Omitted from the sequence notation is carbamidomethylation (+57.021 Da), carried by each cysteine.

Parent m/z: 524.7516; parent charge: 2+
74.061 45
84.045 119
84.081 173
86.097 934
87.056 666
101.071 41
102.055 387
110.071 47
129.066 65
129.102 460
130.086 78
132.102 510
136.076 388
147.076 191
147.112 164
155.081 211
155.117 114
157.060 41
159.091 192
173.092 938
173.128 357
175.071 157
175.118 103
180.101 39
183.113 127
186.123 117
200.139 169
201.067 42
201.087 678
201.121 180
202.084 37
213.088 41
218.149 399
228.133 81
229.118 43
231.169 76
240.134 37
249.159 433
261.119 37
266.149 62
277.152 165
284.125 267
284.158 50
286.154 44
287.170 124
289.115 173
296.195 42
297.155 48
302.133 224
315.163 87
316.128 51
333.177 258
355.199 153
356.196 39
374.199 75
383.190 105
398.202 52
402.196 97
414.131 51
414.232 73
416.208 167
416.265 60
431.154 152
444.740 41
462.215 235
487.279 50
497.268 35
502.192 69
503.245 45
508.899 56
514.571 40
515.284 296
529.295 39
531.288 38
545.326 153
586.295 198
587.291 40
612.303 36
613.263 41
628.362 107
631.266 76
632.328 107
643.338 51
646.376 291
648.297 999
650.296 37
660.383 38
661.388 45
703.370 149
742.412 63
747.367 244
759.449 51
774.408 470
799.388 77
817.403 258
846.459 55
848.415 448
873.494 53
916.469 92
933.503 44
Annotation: 648.297: y(5), 173.092: a(2), 201.087: b(2), 129.102: y(1)-H2O, 848.415: y(7), 218.149: y(2), 102.055: Imm-E, 284.125: b(3)-H2O, 333.177: y(3), 747.367: y(6), 462.215: y(4), 302.133: b(3), 159.091: Imm-W, 201.121: y(2)-NH3, 84.081: Imm-K-NH3, 200.139: y(2)-H2O, 147.112: y(1), 431.154: int WED, 84.045: Imm-E-H2O, 383.190: b(4)-H2O, 315.163: y(3)-H2O, 130.086: y(1)-NH3, 631.266: y(5)-NH3, 502.192: int WEDA, 74.061: Imm-T
Peptide call: AETVWEDAK
Confidence: 99%
Calculated mass: 1047.4873 Da
Precursor error: +1.3 ppm
Matched intensity: 43%
Backbone bonds with an ion: 7 of 8
Protein match: Metal-dependent carboxypeptidase (BATR1942_08895, A0ABN3ZD92)
Protein positions: 113-121
Protein's organism: Bacillus atrophaeus
Observed mass: 1047.489 Da
Order not fixed by the main ion series: A1-E2

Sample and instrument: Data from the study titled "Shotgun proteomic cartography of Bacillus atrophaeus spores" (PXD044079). Sample organism: Bacillus atrophaeus ATCC 9372. Peptides were produced with trypsin as the protease. MS/MS acquired on Q Exactive HF.